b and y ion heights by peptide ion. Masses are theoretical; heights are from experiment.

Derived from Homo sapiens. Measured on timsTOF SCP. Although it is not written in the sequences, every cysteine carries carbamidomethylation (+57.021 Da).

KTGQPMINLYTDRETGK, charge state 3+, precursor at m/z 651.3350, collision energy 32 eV
287.1714	40% <b3>
295.6665	46% <y5^2+>
305.1819	47% <y3>
322.1653	40% <b6^2+>
353.1799	39% <y6^2+>
403.7038	63% <y7^2+>
415.2299	54% <b4>
435.7287	44% <b8^2+>
485.2354	77% <y8^2+>
492.2708	56% <b9^2+>
512.2827	48% <b5>
541.7775	95% <y9^2+>
590.3256	44% <y5>
598.7990	29% <y10^2+>
624.3263	35% <b11^2+>
643.3232	96% <b6>
655.3409	31% <y11^2+>
705.3526	45% <y6>
720.8612	39% <y12^2+>
756.4073	48% <b7>
769.3876	57% <y13^2+>
806.4003	83% <y7>
824.4116	9% <b14^2+>
833.4169	43% <y14^2+>
861.9276	30% <y15^2+>
870.4502	21% <b8>
874.9354	21% <b15^2+>
903.4462	26% <b16^2+>
912.4515	37% <y16^2+>
969.4636	100% <y8>
983.5342	19% <b9>
1082.5476	8% <y9>
1146.5975	39% <b10>
1196.5906	30% <y10>
1309.6747	18% <y11>

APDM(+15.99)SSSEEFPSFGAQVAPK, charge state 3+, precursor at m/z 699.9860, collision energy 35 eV
315.2027	74% <y3>
414.2711	43% <y4>
501.2744	75% <y10^2+>
574.8086	100% <y11^2+>
670.3882	68% <y7>
817.4567	62% <y8>
950.3408	13% <b9>
1001.5414	53% <y10>
1097.4092	21% <b10>

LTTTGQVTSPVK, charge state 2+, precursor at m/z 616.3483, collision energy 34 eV
215.1390	51% <b2>
246.1812	25% <y2>
343.2340	72% <y3>
430.2660	60% <y4>
474.2558	20% <b5>
531.3137	100% <y5>
602.3144	45% <b6>
630.3821	40% <y6>
701.3828	36% <b7>
758.4407	26% <y7>
802.4305	41% <b8>
815.4622	31% <y8>
916.5098	54% <y9>
1017.5575	34% <y10>
1118.6052	10% <y11>

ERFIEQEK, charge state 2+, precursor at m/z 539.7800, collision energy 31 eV
276.1554	57% <y2>
286.1510	28% <b2>
404.2140	88% <y3>
433.2194	18% <b3>
533.2566	25% <y4>
546.3035	53% <b4>
646.3406	31% <y5>
675.3461	100% <b5>
793.4091	25% <y6>
803.4046	43% <b6>
932.4472	31% <b7>

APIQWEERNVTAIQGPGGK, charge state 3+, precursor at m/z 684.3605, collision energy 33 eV
282.1812	29% <b3>
358.2085	66% <y4>
410.2398	67% <b4>
414.7323	85% <y9^2+>
415.2299	52% <y5>
464.2665	83% <y10^2+>
505.7563	30% <b8^2+>
543.2885	49% <y6>
562.7778	70% <b9^2+>
596.3191	29% <b5>
599.3386	14% <y12^2+>
612.3120	65% <b10^2+>
656.3726	52% <y7>
662.8359	55% <b11^2+>
663.8599	100% <y13^2+>
698.3544	70% <b12^2+>
725.3617	41% <b6>
727.4097	46% <y8>
728.3812	58% <y14^2+>
754.8964	32% <b13^2+>
821.4208	43% <y15^2+>
828.4574	62% <y9>
885.4501	60% <y16^2+>
927.5258	13% <y10>
941.9921	64% <y17^2+>
990.5185	61% <y18^2+>
1041.5687	20% <y11>

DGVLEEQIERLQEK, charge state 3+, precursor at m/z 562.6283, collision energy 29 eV
385.2082	12% <b4>
404.2140	32% <y3>
522.2958	49% <y8^2+>
586.8171	66% <y9^2+>
651.3384	61% <y10^2+>
707.8804	100% <y11^2+>
757.4147	53% <y12^2+>
802.4418	46% <y6>
915.5258	25% <y7>
1043.5844	28% <y8>
1172.6270	45% <y9>

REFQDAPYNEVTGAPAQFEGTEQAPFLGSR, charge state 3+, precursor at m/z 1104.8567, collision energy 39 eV
432.2565	62% <y4>
625.7755	100% <b10^2+>
676.3777	82% <y6>
747.3420	42% <b6>
747.4148	47% <y7>
789.8628	90% <b14^2+>
867.9259	42% <y16^2+>
937.9370	68% <b17^2+>
1104.5033	95% <b20^2+>
1319.0962	77% <b24^2+>
1349.6121	24% <b11>

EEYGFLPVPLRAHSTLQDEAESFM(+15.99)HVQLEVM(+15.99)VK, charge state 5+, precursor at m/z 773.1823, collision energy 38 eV
393.2166	36% <y3>
626.2457	42% <b5>
862.4703	100% <y7>
961.5387	51% <y8>
1032.5037	76% <b9>

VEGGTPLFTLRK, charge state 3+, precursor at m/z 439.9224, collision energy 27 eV
303.2139	74% <y2>
389.2527	26% <y6^2+>
416.2980	60% <y3>
437.7791	100% <y7^2+>
444.2089	57% <b5>
517.3456	80% <y4>
541.2617	68% <b6>
545.3244	61% <y10^2+>
664.4141	51% <y5>
777.4981	68% <y6>
874.5509	48% <y7>
975.5986	18% <y8>
1032.6200	44% <y9>
1089.6415	16% <y10>

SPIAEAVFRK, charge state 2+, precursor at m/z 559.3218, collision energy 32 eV
298.1761	23% <b3>
303.2139	36% <y2>
369.2133	58% <b4>
450.2823	44% <y3>
498.2558	45% <b5>
549.3508	24% <y4>
569.2930	43% <b6>
620.3879	44% <y5>
749.4304	71% <y6>
820.4676	100% <y7>
933.5516	40% <y8>
971.5309	21% <b9>
1030.6044	28% <y9>